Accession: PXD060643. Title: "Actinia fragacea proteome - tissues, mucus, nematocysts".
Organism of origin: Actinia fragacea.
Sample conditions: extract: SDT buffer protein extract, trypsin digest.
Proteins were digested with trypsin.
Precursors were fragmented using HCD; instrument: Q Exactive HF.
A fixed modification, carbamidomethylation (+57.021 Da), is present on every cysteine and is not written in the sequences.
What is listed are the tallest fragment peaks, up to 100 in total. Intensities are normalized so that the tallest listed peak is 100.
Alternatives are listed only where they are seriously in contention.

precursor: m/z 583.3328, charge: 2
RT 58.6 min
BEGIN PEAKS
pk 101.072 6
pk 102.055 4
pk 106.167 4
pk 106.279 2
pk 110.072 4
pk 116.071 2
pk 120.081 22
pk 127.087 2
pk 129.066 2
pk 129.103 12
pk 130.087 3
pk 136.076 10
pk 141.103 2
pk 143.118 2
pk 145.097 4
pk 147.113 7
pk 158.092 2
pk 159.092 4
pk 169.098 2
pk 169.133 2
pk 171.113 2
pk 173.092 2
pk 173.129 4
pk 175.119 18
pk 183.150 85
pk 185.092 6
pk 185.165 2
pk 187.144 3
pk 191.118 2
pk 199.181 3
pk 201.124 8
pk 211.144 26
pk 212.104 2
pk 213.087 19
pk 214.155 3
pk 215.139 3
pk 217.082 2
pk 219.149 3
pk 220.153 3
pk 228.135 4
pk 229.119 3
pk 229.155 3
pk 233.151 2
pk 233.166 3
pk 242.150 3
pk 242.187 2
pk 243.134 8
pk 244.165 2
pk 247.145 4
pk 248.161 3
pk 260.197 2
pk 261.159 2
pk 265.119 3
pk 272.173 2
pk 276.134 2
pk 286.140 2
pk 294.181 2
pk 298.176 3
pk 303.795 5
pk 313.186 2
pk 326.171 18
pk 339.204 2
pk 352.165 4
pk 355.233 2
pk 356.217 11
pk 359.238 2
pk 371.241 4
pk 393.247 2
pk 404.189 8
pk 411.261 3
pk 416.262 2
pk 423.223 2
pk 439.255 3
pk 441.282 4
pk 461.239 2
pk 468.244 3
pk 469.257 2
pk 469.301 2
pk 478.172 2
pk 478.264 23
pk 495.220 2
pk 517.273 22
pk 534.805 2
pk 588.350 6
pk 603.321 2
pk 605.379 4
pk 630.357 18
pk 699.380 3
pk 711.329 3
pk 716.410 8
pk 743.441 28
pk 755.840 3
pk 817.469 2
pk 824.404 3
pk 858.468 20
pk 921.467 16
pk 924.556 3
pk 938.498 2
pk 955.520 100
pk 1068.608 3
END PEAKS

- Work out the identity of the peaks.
  175.119 -> y1; 404.189 -> y3; 517.273 -> y4; 630.357 -> y5; 743.441 -> y6; 858.468 -> y7; 955.520 -> y8; 478.264 -> y8++; 1068.608 -> y9; 534.805 -> y9++; 211.144 -> b2; 423.223 -> b4; 158.092 -> y1-NH3; 938.498 -> y8-NH3; 469.257 -> y8-H2O++; 183.150 -> a2; 185.092 -> internal PD-CO; 201.124 -> internal DL-CO; 213.087 -> internal PD; 228.135 -> internal LN; 229.119 -> internal DL; 326.171 -> internal LPD; 439.255 -> internal LPDL

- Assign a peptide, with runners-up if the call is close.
  PLPDLLLNDR
Reliability: 0.99

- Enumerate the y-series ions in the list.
  y1, y3, y4, y5, y6, y7, y8 and y9.

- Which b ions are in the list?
  b2 and b4.

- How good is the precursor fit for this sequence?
  Expected m/z 583.3324; deviation +0.7 ppm.